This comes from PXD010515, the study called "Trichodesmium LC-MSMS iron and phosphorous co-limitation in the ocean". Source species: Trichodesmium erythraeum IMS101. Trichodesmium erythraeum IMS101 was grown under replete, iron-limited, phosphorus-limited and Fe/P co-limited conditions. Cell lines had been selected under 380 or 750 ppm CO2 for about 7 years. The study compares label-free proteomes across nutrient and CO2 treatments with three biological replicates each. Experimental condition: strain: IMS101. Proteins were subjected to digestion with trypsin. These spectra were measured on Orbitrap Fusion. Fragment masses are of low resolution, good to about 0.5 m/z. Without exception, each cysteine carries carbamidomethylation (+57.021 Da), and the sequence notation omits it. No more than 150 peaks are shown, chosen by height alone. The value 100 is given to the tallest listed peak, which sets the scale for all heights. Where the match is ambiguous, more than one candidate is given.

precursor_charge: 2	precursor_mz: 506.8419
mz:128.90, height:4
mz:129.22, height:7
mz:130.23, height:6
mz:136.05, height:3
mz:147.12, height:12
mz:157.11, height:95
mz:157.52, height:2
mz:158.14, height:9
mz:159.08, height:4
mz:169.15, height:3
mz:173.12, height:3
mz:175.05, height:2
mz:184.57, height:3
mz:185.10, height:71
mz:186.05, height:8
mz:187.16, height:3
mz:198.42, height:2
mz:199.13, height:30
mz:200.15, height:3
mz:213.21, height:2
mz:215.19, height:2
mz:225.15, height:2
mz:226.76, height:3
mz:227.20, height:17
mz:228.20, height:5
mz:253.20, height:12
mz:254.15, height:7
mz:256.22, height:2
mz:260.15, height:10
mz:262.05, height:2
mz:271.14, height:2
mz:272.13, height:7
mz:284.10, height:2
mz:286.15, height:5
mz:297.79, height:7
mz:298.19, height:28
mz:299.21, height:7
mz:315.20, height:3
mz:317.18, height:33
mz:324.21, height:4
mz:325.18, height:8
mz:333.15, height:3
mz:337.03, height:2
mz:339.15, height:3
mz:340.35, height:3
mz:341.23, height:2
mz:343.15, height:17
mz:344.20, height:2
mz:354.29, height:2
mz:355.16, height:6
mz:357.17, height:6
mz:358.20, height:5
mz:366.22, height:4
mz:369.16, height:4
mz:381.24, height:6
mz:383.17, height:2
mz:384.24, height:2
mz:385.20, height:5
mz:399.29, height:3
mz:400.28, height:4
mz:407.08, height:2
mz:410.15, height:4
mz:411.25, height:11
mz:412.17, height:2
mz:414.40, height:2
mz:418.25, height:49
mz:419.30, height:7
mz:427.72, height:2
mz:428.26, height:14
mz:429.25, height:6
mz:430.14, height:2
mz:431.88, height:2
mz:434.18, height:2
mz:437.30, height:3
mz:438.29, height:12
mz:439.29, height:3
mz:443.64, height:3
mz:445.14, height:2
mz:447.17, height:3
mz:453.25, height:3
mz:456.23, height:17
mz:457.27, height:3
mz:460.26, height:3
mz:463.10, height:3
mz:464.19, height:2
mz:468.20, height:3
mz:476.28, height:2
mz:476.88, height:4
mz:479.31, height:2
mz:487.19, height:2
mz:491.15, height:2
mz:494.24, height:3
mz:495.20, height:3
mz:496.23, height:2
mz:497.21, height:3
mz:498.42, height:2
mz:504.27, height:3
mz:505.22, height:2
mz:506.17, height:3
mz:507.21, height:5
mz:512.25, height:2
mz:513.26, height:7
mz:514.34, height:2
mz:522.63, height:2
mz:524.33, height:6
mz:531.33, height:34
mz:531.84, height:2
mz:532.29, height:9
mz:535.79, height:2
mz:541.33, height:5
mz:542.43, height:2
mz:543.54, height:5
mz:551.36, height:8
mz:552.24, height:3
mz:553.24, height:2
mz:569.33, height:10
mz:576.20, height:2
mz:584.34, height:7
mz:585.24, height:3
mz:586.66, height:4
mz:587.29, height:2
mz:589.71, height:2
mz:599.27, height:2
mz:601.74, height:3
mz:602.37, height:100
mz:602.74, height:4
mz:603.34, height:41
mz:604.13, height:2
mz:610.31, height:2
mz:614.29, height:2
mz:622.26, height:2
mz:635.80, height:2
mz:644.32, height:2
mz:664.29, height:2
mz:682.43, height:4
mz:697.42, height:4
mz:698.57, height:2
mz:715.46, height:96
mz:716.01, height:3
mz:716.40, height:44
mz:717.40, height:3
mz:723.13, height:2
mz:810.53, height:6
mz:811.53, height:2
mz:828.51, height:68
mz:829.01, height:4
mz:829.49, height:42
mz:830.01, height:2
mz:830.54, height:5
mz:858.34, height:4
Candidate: ALLLALTGLK
Confidence: secure, 99%
PTMs: none
Molecular formula: C48H89N11O12
Error: +0.0 ppm
Backbone bonds with an ion: 8 of 9
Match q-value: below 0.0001
Protein match: O-methyltransferase, family 2 (Tery_3121, Q10ZS1)
Location: 83-92
Observed mass: 1011.669 Da
Order not shown by the fragments: A1-L2
Fragment annotation:
m/z 147.12: y1
m/z 157.11: a2
m/z 185.10: b2
m/z 260.15: y2
m/z 298.19: b3
m/z 317.18: y3
m/z 411.25: b4
m/z 412.17: b4 isotope
m/z 418.25: y4
m/z 419.30: y4 isotope
m/z 531.33: y5
m/z 584.34: y6-H2O
m/z 602.37: y6
m/z 697.42: y7-H2O
m/z 698.57: y7-H2O isotope
m/z 715.46: y7
m/z 810.53: y8-H2O
m/z 828.51: y8